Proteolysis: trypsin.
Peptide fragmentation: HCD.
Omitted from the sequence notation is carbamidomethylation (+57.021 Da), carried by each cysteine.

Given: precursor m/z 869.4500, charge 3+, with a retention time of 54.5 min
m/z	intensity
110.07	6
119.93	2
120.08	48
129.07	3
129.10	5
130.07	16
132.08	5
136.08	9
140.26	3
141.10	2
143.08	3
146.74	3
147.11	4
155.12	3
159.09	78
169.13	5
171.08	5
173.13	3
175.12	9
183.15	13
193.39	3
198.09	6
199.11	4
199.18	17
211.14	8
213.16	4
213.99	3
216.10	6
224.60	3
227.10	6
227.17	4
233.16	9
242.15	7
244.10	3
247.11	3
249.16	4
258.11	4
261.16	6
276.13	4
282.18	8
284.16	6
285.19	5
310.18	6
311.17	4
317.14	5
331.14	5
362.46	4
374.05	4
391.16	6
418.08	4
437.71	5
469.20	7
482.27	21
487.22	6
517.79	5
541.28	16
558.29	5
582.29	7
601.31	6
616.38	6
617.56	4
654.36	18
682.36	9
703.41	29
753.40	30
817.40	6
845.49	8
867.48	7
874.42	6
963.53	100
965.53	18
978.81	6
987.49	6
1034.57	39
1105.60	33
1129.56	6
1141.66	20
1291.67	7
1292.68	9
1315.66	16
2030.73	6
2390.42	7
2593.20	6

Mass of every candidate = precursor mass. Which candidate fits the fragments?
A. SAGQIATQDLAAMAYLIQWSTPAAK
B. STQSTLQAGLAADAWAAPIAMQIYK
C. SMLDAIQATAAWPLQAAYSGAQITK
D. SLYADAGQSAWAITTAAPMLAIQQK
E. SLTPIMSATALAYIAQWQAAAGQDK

Best fit: B
Matched b and y fragment ions: 2 for A, 16 for B, 1 for C, 1 for D and 1 for E.

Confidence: 0.99
Peak labels:
int AG	129.07
y1-18	129.10
Y immonium	136.08
int AA	143.08
y1	147.11
W immonium	159.09
b2-18	171.08
int PI-28	183.15
int QS-18	198.09
int PI	211.14
int QS	216.10
int LQ	242.15
int AAD	258.11
int API	282.18
y2	310.18
b3	317.14
int AMQ	331.14
y8^2	482.27
b5-18	487.22
y9^2	517.79
int PIAMQ	541.28
int PIAMQI	654.36
y5	682.36
y6	753.40
b8	817.40
b9	874.42
y8	963.53
b10	987.49
y9	1034.57
y10	1105.60
b12	1129.56
y11	1291.67
y11 13C	1292.68
b14	1315.66